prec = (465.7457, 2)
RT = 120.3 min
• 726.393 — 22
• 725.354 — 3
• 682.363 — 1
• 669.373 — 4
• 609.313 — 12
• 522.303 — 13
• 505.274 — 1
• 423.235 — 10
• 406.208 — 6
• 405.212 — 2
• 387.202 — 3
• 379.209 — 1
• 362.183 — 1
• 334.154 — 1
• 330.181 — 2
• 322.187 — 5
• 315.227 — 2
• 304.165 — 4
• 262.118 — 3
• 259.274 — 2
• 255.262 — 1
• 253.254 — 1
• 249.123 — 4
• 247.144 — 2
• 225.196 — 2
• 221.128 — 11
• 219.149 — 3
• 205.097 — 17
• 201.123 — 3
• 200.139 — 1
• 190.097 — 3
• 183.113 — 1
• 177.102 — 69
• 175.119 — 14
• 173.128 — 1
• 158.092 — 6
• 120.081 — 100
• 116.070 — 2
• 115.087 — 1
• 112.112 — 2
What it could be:
1. GFGFVTFR: 99%
PTMs: none
Chemical formula: C46H63N11O10
Calculated mass: 929.4759 Da
Bonds covered: 6 of 7
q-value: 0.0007
Stretches of unproven order: G1-F2
Marked peaks: y1 175.12; y2 322.19; y3 423.24; y4 522.30; y5 669.37; y6 726.39; b2 205.10; b3 262.12; y1-NH3 158.09; y3-NH3 406.21; y4-NH3 505.27; a2 177.10; int(VT-CO) 173.13; int(VT-H2O) 183.11; int(VT) 201.12; int(FV-CO) 219.15; int(TF-CO) 221.13; int(FV) 247.14; int(TF) 249.12; int(GFV) 304.17; int(GFVT) 405.21; imm. F 120.08

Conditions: Taxonomy: Mytilus galloprovincialis. Conditions of this sample: run type: fraction series; material: hemocytes; tmt mix: 5 control and 5 Vibrio splendidus infected pools; fraction: high pH fraction 5. The protease used was trypsin. Acquired on LTQ Orbitrap Elite.